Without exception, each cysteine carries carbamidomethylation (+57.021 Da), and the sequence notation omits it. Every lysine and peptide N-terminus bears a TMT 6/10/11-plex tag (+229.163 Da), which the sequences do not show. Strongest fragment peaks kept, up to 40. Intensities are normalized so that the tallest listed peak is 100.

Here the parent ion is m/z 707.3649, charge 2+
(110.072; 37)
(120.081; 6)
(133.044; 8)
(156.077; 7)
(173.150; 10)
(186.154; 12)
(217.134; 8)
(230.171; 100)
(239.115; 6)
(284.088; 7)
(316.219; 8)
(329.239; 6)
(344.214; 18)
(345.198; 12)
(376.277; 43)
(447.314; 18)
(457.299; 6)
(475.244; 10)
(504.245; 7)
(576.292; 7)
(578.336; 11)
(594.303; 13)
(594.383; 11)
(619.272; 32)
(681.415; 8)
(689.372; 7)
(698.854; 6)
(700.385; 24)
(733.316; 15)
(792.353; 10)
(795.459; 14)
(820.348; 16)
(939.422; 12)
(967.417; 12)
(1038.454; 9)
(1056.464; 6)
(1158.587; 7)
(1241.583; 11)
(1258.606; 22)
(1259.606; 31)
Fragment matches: y1 +K = 376.277; y2 +A = 447.314; y3 +F = 594.383; y4 +S = 681.415; y5 +N = 795.459; b1 +N = 344.214; b2 +C = 504.245; b3 +N(deam) = 619.272; b4 +N = 733.316; b5 +S = 820.348; b6 +F = 967.417; b7 +A = 1038.454; a1 = 316.219; a5 = 792.353; a6 = 939.422; precursor-17(2+) = 698.854; F immonium = 120.081; C(cam) immonium = 133.044; cleaved tag = 230.171
Proposed peptide: NCN(deam)NSFAK
How sure: firm, 98%
PTMs: deamidation on N3; Molecular formula: C54[13C]8H98N14[15N]2O19S; Calculated monoisotopic mass: 1412.7124 Da; Precursor mass error: +2.0 ppm; Matched intensity: 58%; From protein: Macrophage colony-stimulating factor 1 (Csf1, P07141); Position in protein: 170-177; Organism: Mus musculus; Precursor neutral mass: 1412.715 Da; Residues the ladder does not order: none

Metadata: The sample material stems from Mus musculus. Experimental condition: strain: C57BL/6J; material: pancreatic islets.